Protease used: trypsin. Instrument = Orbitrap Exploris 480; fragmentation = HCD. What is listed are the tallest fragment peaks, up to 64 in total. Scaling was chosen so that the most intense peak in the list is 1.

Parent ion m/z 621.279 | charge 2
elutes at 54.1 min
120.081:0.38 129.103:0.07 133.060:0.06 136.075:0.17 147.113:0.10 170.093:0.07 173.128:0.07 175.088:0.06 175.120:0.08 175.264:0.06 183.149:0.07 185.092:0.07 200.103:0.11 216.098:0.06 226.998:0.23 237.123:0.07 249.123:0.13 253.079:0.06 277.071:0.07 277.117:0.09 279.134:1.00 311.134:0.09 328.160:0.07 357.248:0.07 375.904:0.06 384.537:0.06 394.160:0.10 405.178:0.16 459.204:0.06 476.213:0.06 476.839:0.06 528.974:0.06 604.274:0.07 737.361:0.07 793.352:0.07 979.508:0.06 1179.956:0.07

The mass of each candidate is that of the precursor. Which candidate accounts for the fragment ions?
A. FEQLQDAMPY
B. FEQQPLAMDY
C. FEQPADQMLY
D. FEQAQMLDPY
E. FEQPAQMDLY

D
In terms of matched b and y ions, the counts are 3 for A, 2 for B, 2 for C, 6 for D and 2 for E.

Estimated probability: 0.99
Matched peaks: 279.134 = y2; 394.160 = y3; 277.117 = b2; 405.178 = b3; 476.213 = b4; 604.274 = b5; 249.123 = a2; 200.103 = int(QA); 328.160 = int(QAQ); 459.204 = int(QAQM); 120.081 = immonium F; 136.075 = immonium Y